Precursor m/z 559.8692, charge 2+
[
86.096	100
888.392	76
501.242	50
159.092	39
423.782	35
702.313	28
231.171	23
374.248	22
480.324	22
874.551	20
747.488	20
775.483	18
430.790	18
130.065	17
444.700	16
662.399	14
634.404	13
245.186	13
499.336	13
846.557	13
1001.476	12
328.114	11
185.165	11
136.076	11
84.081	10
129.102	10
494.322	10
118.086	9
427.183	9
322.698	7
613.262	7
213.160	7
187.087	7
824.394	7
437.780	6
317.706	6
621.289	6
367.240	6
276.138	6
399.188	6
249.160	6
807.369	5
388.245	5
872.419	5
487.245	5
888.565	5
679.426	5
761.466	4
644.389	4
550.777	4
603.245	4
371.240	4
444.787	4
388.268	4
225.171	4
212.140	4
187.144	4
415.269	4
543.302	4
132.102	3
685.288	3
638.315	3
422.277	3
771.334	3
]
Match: RLTKYIVLL
Confidence: 99%
Other candidates: none
PTMs: none | Elemental formula: C54H95N13O12 | Mass error: +1.4 ppm | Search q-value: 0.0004 | Taxon: Homo sapiens
Peak annotations: 132.10 [y1+] | 245.19 [y2+] | 371.24 [b3+] | 499.34 [b4+] | 662.40 [b5+] | 775.48 [b6+] | 388.25 [b6++] | 874.55 [b7+] | 437.78 [b7++] | 494.32 [b8++] | 644.39 [b5-H2O+] | 322.70 [b5-H2O++] | 634.40 [a5+] | 747.49 [a6+] | 846.56 [a7+] | 84.08 [immonium K-NH3] | 86.10 [immonium L/I] | 136.08 [immonium Y]

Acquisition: The sample material stems from Homo sapiens. Conditions of this sample: run type: fraction series; strain: SK-N-MC expressing HLA-A*02:01; material: cells; health: Ewing sarcoma; treatment: interferon gamma; dose: 100 IU/mL; time: 24 h; extract: HLA class I peptides (bb7.2 immunoprecipitation); fraction: 1. No enzymatic digestion preceded the measurement of these peptides. Mass spectrometer: Orbitrap Fusion. Fragmentation method: HCD.